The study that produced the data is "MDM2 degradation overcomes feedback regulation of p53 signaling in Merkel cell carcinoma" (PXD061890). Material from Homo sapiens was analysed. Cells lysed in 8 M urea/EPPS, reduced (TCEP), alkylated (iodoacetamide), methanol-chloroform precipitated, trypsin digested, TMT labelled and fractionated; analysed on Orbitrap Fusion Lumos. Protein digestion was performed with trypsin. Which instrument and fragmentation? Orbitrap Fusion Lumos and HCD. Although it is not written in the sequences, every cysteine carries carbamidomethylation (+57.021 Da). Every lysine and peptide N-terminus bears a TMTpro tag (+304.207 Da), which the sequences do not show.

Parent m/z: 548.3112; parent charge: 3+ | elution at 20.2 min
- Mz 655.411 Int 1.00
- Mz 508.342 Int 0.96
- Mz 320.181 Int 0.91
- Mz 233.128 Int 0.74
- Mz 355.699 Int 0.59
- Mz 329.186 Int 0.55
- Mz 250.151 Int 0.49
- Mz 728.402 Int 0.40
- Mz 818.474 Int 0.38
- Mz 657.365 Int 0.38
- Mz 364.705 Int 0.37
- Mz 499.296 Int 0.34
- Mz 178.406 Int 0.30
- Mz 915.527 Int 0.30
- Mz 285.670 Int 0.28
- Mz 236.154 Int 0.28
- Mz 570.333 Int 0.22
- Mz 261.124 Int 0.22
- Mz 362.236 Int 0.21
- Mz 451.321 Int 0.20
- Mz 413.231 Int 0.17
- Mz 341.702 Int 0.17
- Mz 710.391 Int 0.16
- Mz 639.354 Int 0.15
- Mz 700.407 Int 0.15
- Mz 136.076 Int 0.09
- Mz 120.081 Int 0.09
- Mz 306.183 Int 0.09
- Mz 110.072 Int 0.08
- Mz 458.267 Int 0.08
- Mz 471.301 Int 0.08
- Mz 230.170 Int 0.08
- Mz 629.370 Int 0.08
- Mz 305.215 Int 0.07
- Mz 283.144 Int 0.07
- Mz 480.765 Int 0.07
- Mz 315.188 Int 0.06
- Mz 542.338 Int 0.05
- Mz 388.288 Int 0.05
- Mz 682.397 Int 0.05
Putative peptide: GHASAPYFGK (0.99)
Chemical formula: C64[13C]14H117N15[15N]4O19
Theoretical neutral mass: 1641.9124 Da
Error: -0.4 ppm
Cleavages seen: 9 of 9
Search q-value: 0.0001
Protein: NADH dehydrogenase [ubiquinone] 1 alpha subcomplex assembly factor 2 (NDUFAF2, Q8N183)
Measured neutral mass: 1641.912 Da
Interpreted peaks: 451.321 y1, 508.342 y2, 655.411 y3, 818.474 y4, 915.527 y5, 458.267 y5²⁺, 362.236 b1, 499.296 b2, 250.151 b2²⁺, 570.333 b3, 285.670 b3²⁺, 657.365 b4, 329.186 b4²⁺, 728.402 b5, 364.705 b5²⁺, 413.231 b6²⁺, 639.354 b4-H2O, 320.181 b4-H2O²⁺, 710.391 b5-H2O, 355.699 b5-H2O²⁺, 471.301 a2, 542.338 a3, 629.370 a4, 700.407 a5, 233.128 int. PY-CO, 261.124 int. PY, 110.072 immonium H, 120.081 immonium F, 136.076 immonium Y, 305.215 cleaved tag